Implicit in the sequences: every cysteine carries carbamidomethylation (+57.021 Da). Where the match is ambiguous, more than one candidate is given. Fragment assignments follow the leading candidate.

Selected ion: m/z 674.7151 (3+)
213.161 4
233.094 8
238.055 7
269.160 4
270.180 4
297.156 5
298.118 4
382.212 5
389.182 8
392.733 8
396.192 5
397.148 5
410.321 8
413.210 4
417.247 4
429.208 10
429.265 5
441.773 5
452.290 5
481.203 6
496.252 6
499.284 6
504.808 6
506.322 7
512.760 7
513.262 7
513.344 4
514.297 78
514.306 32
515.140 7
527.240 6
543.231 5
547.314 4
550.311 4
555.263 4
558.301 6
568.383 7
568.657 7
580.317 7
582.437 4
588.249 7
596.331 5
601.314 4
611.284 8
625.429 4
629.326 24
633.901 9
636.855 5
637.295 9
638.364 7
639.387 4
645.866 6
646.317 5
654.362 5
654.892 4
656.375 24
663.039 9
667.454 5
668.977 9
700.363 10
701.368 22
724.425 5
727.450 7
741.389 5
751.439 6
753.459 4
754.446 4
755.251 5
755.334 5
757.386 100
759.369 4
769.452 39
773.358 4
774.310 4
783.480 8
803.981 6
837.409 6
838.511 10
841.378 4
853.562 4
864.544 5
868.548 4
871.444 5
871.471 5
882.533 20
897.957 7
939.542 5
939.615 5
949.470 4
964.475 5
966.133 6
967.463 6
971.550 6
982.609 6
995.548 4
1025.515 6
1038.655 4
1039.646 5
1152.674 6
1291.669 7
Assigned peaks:
417.247 y(3)
514.297 y(4)
629.326 y(5)
700.363 y(6)
757.386 y(7)
429.208 b(5)
656.375 b(7)
769.452 b(8)
882.533 b(9)
441.773 b(9)^2
1152.674 b(12)
512.760 y(10)-NH3^2
724.425 y(14)-H2O^2
297.156 b(4)-H2O
638.364 b(7)-H2O
751.439 b(8)-H2O
864.544 b(9)-H2O
213.161 internal VI
270.180 internal LVG
513.262 y(10)-NH3^2 13C
Assignment: AGSVNKVILVGNLGADPEIR
How sure: confident
Modified residues: none | Molecular formula: C88H152N26O28 | Intensity explained: 43% | Protein match: Single-stranded DNA-binding protein (ssb, Q9A894) | Residues: 2-21 | Observed mass: 2021.123 Da | Residues the ladder does not order: A1-N5, K6-V7, V10-N12, E18-R20

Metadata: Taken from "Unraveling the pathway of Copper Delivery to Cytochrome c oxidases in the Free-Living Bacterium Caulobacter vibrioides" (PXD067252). The sample was sourced from Caulobacter vibrioides NA1000. The sample: strain: NA1000; material: whole cells. Digestion enzyme: trypsin. Data acquired on timsTOF Pro.